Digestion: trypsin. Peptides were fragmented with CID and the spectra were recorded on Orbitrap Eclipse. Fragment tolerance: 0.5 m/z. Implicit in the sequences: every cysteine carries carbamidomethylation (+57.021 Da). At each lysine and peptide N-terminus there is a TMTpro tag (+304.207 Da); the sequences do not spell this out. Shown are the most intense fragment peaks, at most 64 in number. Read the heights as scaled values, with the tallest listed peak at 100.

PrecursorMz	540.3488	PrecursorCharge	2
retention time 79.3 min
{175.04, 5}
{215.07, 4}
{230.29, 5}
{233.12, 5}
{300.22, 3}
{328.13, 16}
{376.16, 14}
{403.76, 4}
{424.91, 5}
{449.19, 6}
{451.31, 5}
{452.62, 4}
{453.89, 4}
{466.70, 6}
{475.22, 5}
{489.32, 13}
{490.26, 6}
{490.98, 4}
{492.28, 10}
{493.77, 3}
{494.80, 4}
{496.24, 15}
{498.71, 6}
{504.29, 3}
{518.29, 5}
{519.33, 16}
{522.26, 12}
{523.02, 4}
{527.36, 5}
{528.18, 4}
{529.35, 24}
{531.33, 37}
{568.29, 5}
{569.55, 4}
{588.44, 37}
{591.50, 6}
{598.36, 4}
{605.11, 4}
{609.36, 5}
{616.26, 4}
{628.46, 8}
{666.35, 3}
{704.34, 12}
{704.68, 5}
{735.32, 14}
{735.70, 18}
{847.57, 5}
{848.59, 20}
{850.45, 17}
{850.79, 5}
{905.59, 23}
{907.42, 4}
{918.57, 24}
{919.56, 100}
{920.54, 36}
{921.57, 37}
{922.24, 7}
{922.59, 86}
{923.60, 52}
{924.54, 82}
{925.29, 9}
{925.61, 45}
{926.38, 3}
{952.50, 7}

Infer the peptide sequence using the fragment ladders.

At charge 2+, a precursor m/z of 540.3488 gives a neutral mass of 1078.683 Da.

Stepping through the y ions from the C-terminus, beginning from water plus a proton (19.018):
y1 175.04: +156.02 = R
y 492.28: +317.24 = maybe M + W; order not shown
y 591.50: +99.22 = V
y 704.34: +112.84 = L/I
MH+ - last y ion: 375.35 = A with the terminal +304.21

The b series goes from the N-terminus, and its starting value is a proton (1.007):
b1 376.16: +375.15 = A with the terminal +304.21
b2 489.32: +113.16 = L/I
b3 588.44: +99.12 = V
b4 735.32: +146.88 = F
b5 848.59: +113.27 = L/I
b6 905.59: +57.00 = G
From the final b ion to the whole peptide (MH+ minus water): 156.09 = R

The peptide in the match is ALVFLGR, at 1078.682 Da by calculation. The mass differences alone cannot distinguish L from I.

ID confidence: 0.99
Peak labels: 175.04 y1 | 215.07 y2-NH3 | 328.13 y3-NH3 | 376.16 b1 | 475.22 y4-NH3 | 489.32 b2 | 490.26 b2+i | 492.28 y4 | 531.33 parent-H2O^2 | 588.44 b3 | 591.50 y5 | 704.34 y6 | 735.32 b4 | 848.59 b5 | 905.59 b6